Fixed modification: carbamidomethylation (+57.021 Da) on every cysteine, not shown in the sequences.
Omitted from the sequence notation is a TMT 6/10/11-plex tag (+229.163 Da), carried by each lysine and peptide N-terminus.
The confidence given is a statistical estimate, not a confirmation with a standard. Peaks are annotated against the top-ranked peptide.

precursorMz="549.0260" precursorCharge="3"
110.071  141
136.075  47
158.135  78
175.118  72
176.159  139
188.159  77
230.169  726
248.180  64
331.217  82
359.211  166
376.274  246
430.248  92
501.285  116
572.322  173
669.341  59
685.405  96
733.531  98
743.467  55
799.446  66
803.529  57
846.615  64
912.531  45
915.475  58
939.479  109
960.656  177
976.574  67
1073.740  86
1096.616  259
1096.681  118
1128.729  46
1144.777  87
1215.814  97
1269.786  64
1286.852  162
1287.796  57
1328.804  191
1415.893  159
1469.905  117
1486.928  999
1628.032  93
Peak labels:
ion	m/z
tag ion	230.169
a1	331.217
b1	359.211
y1	376.274
b2	430.248
b3	501.285
b4	572.322
b5	685.405
y2	733.531
b6	799.446
y3	846.615
b7	912.531
y4	960.656
y5	1073.740
y6	1144.777
y7	1215.814
b8	1269.786
y8	1286.852
Putative peptide: EAAAINLKK
Estimated confidence: firm, 99%
Chemical formula: C66[13C]12H136N15[15N]3O19
Theoretical neutral mass: 1644.0543 Da
Intensity explained: 46%
Protein: Phosphatase PP2A regulatory subunit A/Splicing factor 3B subunit 1-like HEAT repeat domain-containing protein (NEMVEDRAFT_v1g237453, A7SRI7)
Species: Nematostella vectensis
Neutral mass: 1644.056 Da
Residues whose order the peaks leave open: none

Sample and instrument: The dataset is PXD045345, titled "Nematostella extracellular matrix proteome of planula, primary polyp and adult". Species sampled: Nematostella vectensis. The protease here was trypsin. Source instrument: Q Exactive.